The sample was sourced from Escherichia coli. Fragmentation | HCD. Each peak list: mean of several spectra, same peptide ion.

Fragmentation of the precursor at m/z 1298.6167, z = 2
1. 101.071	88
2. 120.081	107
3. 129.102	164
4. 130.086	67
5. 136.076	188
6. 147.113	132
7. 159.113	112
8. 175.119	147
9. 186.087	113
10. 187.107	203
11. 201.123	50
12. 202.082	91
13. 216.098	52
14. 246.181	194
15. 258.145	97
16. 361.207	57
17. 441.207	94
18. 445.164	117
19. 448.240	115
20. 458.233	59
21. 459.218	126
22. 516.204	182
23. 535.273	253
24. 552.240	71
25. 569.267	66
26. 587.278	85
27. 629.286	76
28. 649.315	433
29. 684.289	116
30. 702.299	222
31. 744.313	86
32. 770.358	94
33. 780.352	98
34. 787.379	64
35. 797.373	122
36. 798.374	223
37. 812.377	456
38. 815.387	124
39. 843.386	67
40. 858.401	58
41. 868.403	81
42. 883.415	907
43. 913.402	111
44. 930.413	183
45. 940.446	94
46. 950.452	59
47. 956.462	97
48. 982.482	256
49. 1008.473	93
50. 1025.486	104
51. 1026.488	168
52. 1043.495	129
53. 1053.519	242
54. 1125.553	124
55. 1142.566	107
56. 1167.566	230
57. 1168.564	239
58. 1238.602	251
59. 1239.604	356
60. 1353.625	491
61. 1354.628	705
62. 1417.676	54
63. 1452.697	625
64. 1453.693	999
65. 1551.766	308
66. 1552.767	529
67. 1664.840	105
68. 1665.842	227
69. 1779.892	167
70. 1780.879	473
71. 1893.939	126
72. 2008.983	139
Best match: SVAN(+0.98)SQDIDLVVDAN(+0.98)AVAYNSSDVK
ID confidence: 80%
Alternatives: SVANSQ(+0.98)DIDLVVDAN(+0.98)AVAYNSSDVK - 15%
Same sequence; the site is what is uncertain.
Source protein: Chaperone protein Skp (skp, P0AEU7); Protein positions: 126-150; Organism: Escherichia coli
Fragment matches, assuming the first: 147.113 (y1), 246.181 (y2), 361.207 (y3), 448.240 (y4), 535.273 (y5), 649.315 (y6), 812.377 (y7), 883.415 (y8), 982.482 (y9), 1053.519 (y10), 1168.564 (y11), 1239.604 (y12), 1354.628 (y13), 1453.693 (y14), 1552.767 (y15), 1665.842 (y16), 1780.879 (y17), 1893.939 (y18), 2008.983 (y19), 187.107 (b2), 258.145 (b3), 129.102 (y1-H2O), 130.086 (y1-NH3), 798.374 (b8-H2O), 913.402 (b9-H2O), 1026.488 (b10-H2O), 1125.553 (b11-H2O), 159.113 (a2), 202.082 (int NS), 216.098 (int SQ), 101.071 (imm Q), 136.076 (imm Y)